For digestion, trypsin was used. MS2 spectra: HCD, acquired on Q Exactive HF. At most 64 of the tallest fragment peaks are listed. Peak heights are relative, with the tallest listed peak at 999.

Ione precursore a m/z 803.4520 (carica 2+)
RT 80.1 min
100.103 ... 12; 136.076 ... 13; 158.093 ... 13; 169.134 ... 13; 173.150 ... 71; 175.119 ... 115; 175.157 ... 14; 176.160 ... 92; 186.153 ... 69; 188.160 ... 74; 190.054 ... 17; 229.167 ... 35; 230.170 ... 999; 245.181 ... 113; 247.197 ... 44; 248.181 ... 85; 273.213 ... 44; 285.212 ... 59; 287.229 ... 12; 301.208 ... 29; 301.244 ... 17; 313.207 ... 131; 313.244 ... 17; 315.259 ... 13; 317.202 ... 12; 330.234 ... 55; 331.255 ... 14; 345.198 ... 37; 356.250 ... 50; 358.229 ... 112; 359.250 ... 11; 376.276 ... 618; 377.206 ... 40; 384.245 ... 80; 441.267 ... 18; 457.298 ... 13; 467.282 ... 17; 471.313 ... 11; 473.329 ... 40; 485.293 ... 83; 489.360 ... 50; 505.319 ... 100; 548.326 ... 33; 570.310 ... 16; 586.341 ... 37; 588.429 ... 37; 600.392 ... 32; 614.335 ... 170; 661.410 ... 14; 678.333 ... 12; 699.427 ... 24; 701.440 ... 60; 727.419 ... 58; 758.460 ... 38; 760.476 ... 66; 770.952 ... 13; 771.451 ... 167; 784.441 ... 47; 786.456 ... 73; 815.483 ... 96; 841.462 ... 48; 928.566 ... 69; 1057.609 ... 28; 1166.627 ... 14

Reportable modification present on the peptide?
Yes, specifically a TMT 6/10/11-plex tag on the N-terminus, oxidation on M1 and a TMT 6/10/11-plex tag on K11.

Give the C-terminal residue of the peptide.
Lysine [K].

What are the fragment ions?
y1 = 376.276 | y2 = 505.319 | y4 = 701.440 | y5 = 758.460 | y6 = 815.483 | y7 = 928.566 | y8 = 1057.609 | b1 = 377.206 | b4 = 678.333 | y1-17 = 359.250 | b2-64 = 384.245 | b3-64 = 485.293 | b4-64 = 614.335 | b5-64 = 727.419 | b6-64 = 784.441 | b7-64 = 841.462 | b10-64 = 1166.627 | parent-64^2+ = 771.451 | whole tag = 230.170

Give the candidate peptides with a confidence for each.
1) [+229.1629]-M[+15.9949]ATELGGPVEK[+229.1629] (almost certain, 99%)